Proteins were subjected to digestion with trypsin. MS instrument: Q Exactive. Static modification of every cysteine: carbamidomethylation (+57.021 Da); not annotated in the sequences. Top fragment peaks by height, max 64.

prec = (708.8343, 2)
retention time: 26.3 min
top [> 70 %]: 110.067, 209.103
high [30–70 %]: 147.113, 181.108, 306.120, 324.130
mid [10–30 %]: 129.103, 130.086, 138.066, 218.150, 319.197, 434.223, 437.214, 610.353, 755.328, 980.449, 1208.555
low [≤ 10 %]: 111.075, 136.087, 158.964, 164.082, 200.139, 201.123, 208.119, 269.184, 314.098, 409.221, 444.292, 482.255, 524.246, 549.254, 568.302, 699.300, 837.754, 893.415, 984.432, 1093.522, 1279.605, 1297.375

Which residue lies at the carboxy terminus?
K, lysine.

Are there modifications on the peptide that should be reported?
None to report.

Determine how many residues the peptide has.
It contains 14 residues.

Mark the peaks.
147.11 → y1 +K
218.15 → y2 +A
319.20 → y3 +T
434.22 → y4 +D
549.25 → y5 +D
893.42 → y9
980.45 → y10 +S
1093.52 → y11 +I
1208.56 → y12 +D
1279.61 → y13 +A
209.10 → b2 +HA
324.13 → b3 +D
437.21 → b4 +I
524.25 → b5 +S
755.33 → b8 +SSG
129.10 → y1-H2O
130.09 → y1-NH3
200.14 → y2-H2O
201.12 → y2-NH3
306.12 → b3-H2O
181.11 → a2
409.22 → a4

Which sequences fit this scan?
- HADISSSGLDDTAK (confidence 99%)

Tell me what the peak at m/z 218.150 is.
The peak at m/z 218.150 is assigned to y2, which represents the last 2 residues (AK), charge 1+.